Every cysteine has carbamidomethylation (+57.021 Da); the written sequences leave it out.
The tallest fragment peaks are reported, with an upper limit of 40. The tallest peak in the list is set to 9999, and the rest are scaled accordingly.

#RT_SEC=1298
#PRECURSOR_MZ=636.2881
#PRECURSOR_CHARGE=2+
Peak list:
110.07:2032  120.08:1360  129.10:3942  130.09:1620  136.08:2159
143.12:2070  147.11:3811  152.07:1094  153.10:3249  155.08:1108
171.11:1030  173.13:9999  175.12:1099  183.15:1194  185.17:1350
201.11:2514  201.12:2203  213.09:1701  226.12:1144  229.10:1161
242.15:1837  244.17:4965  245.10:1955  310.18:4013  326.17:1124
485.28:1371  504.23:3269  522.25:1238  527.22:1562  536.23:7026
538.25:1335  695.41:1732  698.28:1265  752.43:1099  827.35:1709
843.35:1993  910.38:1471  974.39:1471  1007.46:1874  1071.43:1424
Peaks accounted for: 147.11 is y1 | 310.18 is y2 | 522.25 is y4 | 827.35 is y7 | 974.39 is y8 | 1071.43 is y9 | 536.23 is y9^2 | 201.12 is b2 | 129.10 is y1-H2O | 130.09 is y1-NH3 | 504.23 is y9-CH4SO^2 | 527.22 is y9-H2O^2 | 173.13 is a2 | 213.09 is int(PD) | 245.10 is int(PM[Oxidation]) | 136.08 is imm. Y
Proposed sequence: SLPM[Oxidation]TGM[Oxidation]PDYK
Conf.: 99%
Other candidates: -
Mods: oxidation on M4 and oxidation on M7 | Elemental formula: C54H86N12O19S2 | Backbone bonds with an ion: 6 of 10 | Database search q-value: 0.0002 | Species: Anaerostipes caccae | Residues the ladder does not order: S1-L2, T5-M7, P8-D9

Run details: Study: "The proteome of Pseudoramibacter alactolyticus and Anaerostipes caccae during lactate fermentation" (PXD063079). The study covers Anaerostipes caccae and Pseudoramibacter alactolyticus. Sample details: material: cells; time: mid-exponential phase. Proteolytic enzyme: trypsin. The mass spectrometer used was Q Exactive, with HCD as the fragmentation method.